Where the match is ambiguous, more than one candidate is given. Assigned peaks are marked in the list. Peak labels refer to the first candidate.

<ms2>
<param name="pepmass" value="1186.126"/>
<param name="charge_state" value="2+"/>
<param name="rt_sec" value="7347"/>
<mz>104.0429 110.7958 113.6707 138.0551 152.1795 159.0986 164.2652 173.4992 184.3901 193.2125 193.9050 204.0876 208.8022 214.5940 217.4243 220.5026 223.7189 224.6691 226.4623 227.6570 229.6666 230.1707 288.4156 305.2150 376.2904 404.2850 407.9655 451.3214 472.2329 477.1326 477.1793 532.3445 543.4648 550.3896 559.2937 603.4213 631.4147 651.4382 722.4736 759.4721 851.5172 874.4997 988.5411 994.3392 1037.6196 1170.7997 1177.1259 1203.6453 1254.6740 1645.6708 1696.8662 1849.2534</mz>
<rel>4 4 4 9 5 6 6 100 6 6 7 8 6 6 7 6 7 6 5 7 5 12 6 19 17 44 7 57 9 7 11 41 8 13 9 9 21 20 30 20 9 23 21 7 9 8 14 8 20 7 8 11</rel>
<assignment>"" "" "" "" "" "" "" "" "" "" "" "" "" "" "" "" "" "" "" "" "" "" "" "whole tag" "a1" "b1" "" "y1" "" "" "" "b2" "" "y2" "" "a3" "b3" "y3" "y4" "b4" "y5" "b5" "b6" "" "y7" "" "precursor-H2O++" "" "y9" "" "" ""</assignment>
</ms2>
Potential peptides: {"[TMTpro]-VQVQDNEGC[Carbamidomethyl]SVEATVK[TMTpro]": 0.99}
Modified residues: a TMTpro tag on the N-terminus, carbamidomethylation on C9 and a TMTpro tag on K16 | Chemical formula: C87[13C]14H169N23[15N]4O35S | Theoretical neutral mass: 2370.2346 Da | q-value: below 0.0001 | Source protein: Filamin-A (Flna, Q8BTM8) | Protein positions: 709-724 | Organism: Mus musculus | Observed mass: 2370.237 Da | Stretches of unproven order: G8-C9, S10-V11

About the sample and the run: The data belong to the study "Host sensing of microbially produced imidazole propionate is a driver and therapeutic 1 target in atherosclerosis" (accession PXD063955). The biological source of the sample is Mus musculus. The study tests whether the microbial metabolite imidazole propionate (ImP) drives atherosclerosis through the imidazoline-1 receptor in myeloid cells. Mouse bone marrow-derived macrophages and embryonic fibroblasts were treated in vitro with or without ImP (10 µM), with or without the receptor antagonist AGN192403, for 3 h, then analysed by proteomics and phosphoproteomics. Protease for the digest: trypsin. The fragmentation method was HCD, and the measurements were made on Orbitrap Fusion.